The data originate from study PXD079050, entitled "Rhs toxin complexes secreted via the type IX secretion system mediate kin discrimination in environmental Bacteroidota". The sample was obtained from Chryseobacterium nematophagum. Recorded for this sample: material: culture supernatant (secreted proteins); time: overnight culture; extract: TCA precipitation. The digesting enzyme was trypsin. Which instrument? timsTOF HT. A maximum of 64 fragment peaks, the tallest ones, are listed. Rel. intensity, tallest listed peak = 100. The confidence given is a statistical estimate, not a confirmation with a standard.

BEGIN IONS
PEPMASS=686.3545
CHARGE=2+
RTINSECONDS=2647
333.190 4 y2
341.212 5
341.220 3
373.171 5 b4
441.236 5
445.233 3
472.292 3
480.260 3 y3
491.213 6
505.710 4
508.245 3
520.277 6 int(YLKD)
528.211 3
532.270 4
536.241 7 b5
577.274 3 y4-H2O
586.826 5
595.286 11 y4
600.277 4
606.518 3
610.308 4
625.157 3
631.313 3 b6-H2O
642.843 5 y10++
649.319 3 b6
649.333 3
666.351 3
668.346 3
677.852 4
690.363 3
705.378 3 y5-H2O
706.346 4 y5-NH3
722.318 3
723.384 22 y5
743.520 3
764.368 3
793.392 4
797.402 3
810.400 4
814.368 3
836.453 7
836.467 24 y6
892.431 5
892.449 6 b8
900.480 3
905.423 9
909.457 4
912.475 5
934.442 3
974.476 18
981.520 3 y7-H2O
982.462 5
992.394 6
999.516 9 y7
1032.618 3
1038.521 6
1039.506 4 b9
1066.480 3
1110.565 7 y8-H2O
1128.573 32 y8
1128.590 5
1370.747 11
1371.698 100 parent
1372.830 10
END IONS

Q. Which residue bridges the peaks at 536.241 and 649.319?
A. The gap equals 113.078 and corresponds to leucine or isoleucine (L/I), which has a residue mass of 113.084.

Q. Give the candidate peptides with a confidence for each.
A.
  SGVEYLKDFWK (prob. 99%)

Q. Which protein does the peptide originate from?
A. D-alanyl-D-alanine carboxypeptidase/D-alanyl-D-alanine-endopeptidase (dacB, A0A3M7LA87), residues 342 to 352.

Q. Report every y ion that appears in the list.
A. y2, y3, y4, y5, y6, y7, y8 and y10.